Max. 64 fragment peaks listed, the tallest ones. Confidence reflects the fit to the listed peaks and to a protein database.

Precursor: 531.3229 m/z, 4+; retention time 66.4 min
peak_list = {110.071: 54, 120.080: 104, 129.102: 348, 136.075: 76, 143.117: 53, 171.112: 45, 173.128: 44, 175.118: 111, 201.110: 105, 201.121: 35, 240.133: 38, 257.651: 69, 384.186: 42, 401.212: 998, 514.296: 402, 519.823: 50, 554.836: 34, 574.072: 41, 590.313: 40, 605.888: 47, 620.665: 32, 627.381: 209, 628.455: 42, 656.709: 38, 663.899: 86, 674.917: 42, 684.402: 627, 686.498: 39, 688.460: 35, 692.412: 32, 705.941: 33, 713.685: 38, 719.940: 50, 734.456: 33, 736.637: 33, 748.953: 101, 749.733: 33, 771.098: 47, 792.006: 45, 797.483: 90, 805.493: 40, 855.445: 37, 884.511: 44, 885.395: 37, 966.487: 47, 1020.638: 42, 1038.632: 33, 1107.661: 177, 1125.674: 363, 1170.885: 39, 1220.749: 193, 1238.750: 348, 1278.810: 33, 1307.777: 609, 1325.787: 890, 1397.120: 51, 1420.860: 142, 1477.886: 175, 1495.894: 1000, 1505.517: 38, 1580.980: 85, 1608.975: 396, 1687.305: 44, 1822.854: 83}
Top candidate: KPIRLPVFSSLSLGLLPER, almost certain, 99%
Mods: none
Molecular formula: C99H168N26O25
Calculated mass: 2121.2674 Da
Precursor error: -2.3 ppm
Matched intensity: 80%
Backbone bonds with an ion: 9 of 18
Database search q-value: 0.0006
Protein: Family with sequence similarity 171 member A1 (FAM171A1, F1MJA5)
Taxon: Bos taurus
Order taken from the database: K1-S9, P17-E18
Matched peaks:
120.080,imm F
143.117,int LG-CO
171.112,int LG
173.128,int SL-CO
175.118,y1
201.110,y3 2+
201.121,int SL
257.651,y4 2+
384.186,y3-NH3
401.212,y3
514.296,y4
519.823,b9 2+
627.381,y5
684.402,y6
719.940,b13 2+
797.483,y7
884.511,y8
1020.638,b9-H2O
1038.632,b9
1107.661,b10-H2O
1125.674,b10
1220.749,b11-H2O
1238.750,b11
1307.777,b12-H2O
1325.787,b12
1420.860,b13-H2O
1477.886,b14-H2O
1495.894,b14
1580.980,a15
1608.975,b15

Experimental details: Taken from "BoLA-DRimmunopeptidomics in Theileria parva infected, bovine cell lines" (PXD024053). The sample was taken from Bos taurus. The peptides were not produced by a protease digestion step.